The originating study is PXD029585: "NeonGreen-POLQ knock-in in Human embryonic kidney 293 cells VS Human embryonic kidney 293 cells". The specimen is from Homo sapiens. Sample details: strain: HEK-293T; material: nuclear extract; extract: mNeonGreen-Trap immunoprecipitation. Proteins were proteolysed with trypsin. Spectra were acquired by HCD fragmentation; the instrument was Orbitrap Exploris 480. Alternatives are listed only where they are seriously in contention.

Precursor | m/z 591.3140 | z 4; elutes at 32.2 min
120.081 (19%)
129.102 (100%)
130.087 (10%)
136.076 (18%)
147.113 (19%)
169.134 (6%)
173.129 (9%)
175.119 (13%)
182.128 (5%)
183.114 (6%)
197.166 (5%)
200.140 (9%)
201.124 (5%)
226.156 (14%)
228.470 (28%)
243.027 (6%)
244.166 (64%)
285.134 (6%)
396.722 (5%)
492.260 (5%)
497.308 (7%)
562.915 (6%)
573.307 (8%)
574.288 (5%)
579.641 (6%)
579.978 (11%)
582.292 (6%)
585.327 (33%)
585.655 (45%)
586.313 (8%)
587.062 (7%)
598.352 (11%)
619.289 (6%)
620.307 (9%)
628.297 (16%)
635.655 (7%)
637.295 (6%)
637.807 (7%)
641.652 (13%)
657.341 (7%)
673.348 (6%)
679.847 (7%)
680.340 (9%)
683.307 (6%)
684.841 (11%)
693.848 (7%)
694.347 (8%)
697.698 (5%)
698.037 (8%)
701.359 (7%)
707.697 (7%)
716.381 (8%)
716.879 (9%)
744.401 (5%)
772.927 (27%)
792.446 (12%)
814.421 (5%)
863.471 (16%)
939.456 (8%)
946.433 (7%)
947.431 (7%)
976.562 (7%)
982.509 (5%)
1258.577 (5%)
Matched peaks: {"129.102": "y1-18", "244.166": "y2", "147.113": "y1", "863.471": "y9", "628.297": "b12-18(2+)", "226.156": "y2-18", "641.652": "b19(3+)", "792.446": "y8", "684.841": "b13-18(2+)", "598.352": "y6", "130.087": "y1-17", "694.347": "b13(2+) 13C", "976.562": "y10", "707.697": "y21(3+)", "693.848": "b13(2+)", "587.062": "precursor-17(4+)", "497.308": "y5", "673.348": "b6", "637.295": "b12(2+)", "744.401": "y15(2+)", "814.421": "b16(2+)", "396.722": "y8(2+)"}
Potential peptides:
#1 KLDSTQTTHSSSLIAGHTGPVPK	99%
Molecular formula: C101H168N30O35; Precursor error: -0.8 ppm; Bonds covered: 13 of 22; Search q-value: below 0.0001; Protein: Ubinuclein-2 (UBN2, Q6ZU65); Protein positions: 820-842; Neutral mass: 2361.227 Da